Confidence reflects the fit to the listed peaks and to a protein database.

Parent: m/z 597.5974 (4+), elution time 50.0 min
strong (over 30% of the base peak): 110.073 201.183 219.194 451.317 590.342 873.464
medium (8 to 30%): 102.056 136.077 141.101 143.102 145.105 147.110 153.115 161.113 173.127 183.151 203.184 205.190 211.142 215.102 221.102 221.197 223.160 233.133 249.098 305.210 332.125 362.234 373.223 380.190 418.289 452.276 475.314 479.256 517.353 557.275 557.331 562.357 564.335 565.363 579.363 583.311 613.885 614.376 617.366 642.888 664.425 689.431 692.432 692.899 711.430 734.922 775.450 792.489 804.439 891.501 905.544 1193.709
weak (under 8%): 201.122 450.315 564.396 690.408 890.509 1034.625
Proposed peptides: {"[iTRAQ8plex]-GLDVDSLVIEHIQVNK[iTRAQ8plex]": "99%"}
Modified residues: an iTRAQ 8-plex tag on the N-terminus and an iTRAQ 8-plex tag on K16
Formula: C92[13C]14H179N27[15N]2O32
Error: -3.2 ppm
Intensity explained: 43%
Backbone bonds with an ion: 9 of 15
Species: Homo sapiens
Measured neutral mass: 2386.360 Da
Assigned peaks:
451.32,y1
565.36,y2
664.43,y3
792.49,y4
642.89,y8^2
362.23,b1
475.31,b2
590.34,b3
804.44,b5
775.45,y4-NH3
890.51,y13-H2O^2
873.46,b6-H2O
562.36,a3
380.19,int IEH
102.06,immonium E
110.07,immonium H
305.21,whole tag

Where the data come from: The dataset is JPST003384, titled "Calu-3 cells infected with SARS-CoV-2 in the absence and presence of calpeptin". Source organism: Homo sapiens. Sample details: strain: Calu-3; material: cells. Peptides were produced with trypsin as the protease. Data acquired on TripleTOF 5600.